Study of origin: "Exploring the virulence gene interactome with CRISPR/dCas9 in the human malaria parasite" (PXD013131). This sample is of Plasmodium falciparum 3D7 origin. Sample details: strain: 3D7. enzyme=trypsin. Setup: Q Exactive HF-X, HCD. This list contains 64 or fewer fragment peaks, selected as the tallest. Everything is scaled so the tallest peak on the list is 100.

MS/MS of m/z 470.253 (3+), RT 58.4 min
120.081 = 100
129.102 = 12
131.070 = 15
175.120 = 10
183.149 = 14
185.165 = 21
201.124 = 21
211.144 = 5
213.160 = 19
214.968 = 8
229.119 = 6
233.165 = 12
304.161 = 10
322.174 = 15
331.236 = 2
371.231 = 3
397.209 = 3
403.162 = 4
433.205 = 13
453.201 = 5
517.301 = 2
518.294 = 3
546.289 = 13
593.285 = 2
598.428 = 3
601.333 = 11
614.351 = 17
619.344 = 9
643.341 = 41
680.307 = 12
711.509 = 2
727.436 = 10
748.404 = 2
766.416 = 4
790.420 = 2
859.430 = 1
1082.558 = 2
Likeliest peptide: KEIFTFPIEER
Confidence in the match: 99%
Intensity explained: 59%; Cleavages seen: 8 of 10; From protein: methionine--tRNA ligase (PF3D7_1034900, Q8IJ60); Residues: 809-819; Organism: Plasmodium falciparum; Precursor neutral mass: 1407.737 Da; Stretches of unproven order: K1-I3
Fragment matches: 175.120 [y1+], 304.161 [y2+], 433.205 [y3+], 546.289 [y4+], 643.341 [y5+], 322.174 [y5++], 790.420 [y6+], 371.231 [b3+], 518.294 [b4+], 619.344 [b5+], 766.416 [b6+], 601.333 [b5-H2O+], 748.404 [b6-H2O+], 183.149 [PI-CO internal], 211.144 [PI internal], 120.081 [immonium F]